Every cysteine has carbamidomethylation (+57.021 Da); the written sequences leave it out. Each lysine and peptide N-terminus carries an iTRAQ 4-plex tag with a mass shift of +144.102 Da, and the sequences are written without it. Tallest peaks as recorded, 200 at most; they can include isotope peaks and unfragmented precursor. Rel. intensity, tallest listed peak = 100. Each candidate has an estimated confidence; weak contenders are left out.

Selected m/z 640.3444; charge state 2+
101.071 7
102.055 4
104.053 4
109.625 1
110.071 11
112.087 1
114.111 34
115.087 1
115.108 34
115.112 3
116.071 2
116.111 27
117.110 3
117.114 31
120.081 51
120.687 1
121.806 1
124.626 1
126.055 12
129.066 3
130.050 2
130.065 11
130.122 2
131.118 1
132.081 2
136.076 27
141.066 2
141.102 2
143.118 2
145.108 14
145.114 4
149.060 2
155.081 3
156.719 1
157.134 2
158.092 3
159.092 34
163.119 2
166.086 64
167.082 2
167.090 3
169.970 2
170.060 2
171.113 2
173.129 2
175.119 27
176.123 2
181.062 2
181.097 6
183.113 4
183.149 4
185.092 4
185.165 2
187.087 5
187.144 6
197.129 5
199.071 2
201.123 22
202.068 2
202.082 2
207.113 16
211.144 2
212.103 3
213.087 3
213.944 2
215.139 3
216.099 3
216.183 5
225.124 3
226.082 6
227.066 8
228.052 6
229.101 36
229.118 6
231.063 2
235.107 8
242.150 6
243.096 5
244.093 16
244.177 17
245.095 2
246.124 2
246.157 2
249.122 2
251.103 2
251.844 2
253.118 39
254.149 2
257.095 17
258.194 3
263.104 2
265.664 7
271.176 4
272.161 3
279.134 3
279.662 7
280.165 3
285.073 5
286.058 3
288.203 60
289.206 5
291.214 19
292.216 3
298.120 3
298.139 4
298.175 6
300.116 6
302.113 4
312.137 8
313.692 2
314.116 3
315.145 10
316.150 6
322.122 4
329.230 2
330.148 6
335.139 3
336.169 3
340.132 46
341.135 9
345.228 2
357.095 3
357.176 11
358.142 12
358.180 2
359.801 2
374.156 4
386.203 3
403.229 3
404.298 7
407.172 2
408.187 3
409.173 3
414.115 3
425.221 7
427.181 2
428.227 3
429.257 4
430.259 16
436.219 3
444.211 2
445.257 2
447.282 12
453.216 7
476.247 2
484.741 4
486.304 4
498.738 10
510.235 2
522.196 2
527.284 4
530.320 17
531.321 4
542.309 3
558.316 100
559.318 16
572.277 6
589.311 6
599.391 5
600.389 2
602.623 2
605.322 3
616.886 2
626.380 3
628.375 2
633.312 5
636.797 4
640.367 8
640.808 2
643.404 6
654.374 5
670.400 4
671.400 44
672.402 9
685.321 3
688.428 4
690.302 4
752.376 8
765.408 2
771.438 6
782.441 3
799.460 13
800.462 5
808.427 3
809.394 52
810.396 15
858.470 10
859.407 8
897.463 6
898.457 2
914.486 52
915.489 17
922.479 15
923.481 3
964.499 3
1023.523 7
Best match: VWQLQDLSF
Certainty: firm, 99%
Alternatives: none in contention
Modifications: only the fixed ones
Monoisotopic mass: 1278.6730 Da
Cleavages seen: 8 of 8
Protein match: UDP-glucose:glycoprotein glucosyltransferase 1 (Uggt1, Q6P5E4)
Taxon: Mus musculus
Observed mass: 1278.674 Da
Cleavage: one end was not made by the enzyme
Residues whose order the peaks leave open: none
Explained peaks:
101.071 → imm(Q)
114.111 → tag reporter
115.108 → tag reporter
115.112 → tag reporter
116.111 → tag reporter
117.110 → tag reporter
117.114 → tag reporter
120.081 → imm(F)
145.108 → whole tag
159.092 → imm(W)
166.086 → y1+
167.090 → y1+ isotope
216.183 → a1+
235.107 → y2-H2O+
244.177 → b1+
253.118 → y2+
298.139 → internal DLS-H2O
316.150 → internal DLS
357.176 → internal LQD
358.180 → internal LQD isotope
428.227 → internal WQL
430.259 → b2+
444.211 → internal QDLS
530.320 → a3+
531.321 → a3+ isotope
558.316 → b3+
559.318 → b3+ isotope
643.404 → a4+
654.374 → b4-NH3+
671.400 → b4+
672.402 → b4+ isotope
782.441 → b5-NH3+
799.460 → b5+
800.462 → b5+ isotope
897.463 → b6-NH3+
914.486 → b6+
915.489 → b6+ isotope

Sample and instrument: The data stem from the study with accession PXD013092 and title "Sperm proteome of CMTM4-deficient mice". The material is from Mus musculus. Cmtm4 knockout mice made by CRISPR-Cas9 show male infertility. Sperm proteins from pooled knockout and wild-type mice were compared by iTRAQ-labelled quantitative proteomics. Conditions of this sample: material: sperm; itraq mix: Cmtm4 knockout and wild type. Cleaved with trypsin. Instrument = Q Exactive.